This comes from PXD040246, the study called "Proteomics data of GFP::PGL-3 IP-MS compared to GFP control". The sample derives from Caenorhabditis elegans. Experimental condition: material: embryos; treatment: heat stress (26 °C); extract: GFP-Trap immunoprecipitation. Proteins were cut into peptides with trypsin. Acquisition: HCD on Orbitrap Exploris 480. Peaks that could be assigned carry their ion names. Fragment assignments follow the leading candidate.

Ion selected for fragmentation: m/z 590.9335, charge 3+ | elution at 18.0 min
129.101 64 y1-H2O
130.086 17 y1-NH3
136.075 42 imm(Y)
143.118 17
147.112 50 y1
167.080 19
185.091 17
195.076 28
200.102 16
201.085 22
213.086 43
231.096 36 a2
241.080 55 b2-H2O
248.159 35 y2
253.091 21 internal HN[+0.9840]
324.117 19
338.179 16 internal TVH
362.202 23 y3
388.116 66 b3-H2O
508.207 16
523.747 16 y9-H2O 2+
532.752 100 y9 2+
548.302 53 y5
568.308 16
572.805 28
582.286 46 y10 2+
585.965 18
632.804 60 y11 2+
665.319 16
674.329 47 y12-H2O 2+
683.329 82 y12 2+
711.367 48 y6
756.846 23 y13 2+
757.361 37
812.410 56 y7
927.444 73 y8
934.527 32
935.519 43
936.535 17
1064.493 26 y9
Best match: EEM[+15.9949]TTVHN[+0.9840]TYSVNTK
Confidence: very strong, 99%
PTMs: oxidation on M3 and deamidation on N8
Calculated mass: 1769.7778 Da
Explained intensity: 72%
Backbone bonds with an ion: 12 of 14
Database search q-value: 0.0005
Protein match: Guanyl-specific ribonuclease pgl-1 (pgl-1, Q9TZQ3)
Protein's organism: Caenorhabditis elegans
Precursor neutral mass: 1769.779 Da